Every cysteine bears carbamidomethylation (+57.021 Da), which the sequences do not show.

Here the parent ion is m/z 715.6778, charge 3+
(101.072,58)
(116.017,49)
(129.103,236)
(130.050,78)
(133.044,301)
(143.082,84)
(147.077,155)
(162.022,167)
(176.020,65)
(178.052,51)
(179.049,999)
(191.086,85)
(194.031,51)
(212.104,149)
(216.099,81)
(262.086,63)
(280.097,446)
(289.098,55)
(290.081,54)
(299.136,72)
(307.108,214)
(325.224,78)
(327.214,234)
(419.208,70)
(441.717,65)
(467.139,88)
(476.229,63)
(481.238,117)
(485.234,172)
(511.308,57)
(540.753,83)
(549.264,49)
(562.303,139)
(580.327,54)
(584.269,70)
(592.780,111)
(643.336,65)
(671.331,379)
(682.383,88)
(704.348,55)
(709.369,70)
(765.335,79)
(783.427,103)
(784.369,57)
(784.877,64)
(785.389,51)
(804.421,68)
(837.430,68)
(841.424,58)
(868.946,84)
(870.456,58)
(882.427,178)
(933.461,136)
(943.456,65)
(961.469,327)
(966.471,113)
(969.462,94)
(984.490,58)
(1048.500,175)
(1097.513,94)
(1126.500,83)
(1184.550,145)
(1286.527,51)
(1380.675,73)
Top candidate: GLRPSCPNSQSPVKVEETC
P(correct): 99%
Alternative assignments: -
Elemental formula: C87H145N27O32S2
Precursor mass error: +5.8 ppm
Cleavages seen: 11 of 18
Protein match: von Willebrand factor (VWF, P04275)
Residues: 1922-1940
Taxon: Homo sapiens
Observed mass: 2144.012 Da
Stretches of unproven order: G1-R3, P4-C6, P7-N8, P12-V13, K14-V15
Identified fragments: y1 at 179.049 | y2 at 280.097 | b6 at 671.331 | y8 at 961.469 | imm. C(cam) at 133.044 | b3 at 327.214 | b8 at 882.427 | y9 at 1048.500 | b9++ at 485.234 | int(PN) at 212.104 | b11 at 1184.550 | b17++ at 933.461 | y8++ at 481.238 | b11++ at 592.780 | b10 at 1097.513 | b9 at 969.462 | int(PVKVEE) at 682.383 | b16++ at 868.946 | b10-NH3++ at 540.753 | int(SQ) at 216.099 | int(PVK) at 325.224 | b13 at 1380.675 | int(PNS) at 299.136 | b11-NH3++ at 584.269 | b15++ at 804.421 | b8++ at 441.717 | y8-H2O at 943.456 | a6 at 643.336 | y2-H2O at 262.086 | b9-H2O++ at 476.229 | imm. Q at 101.072 | b10++ at 549.264

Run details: Sampled organism(s): Homo sapiens. Conditions of this sample: strain: HUVEC; material: endothelial cell lysate immunoprecipitate; treatment: untreated; time: 0 min; extract: control IP (mouse IgG); method: nanoLC-MS/MS Q Exactive, label-free DDA. Method used for fragmentation: HCD.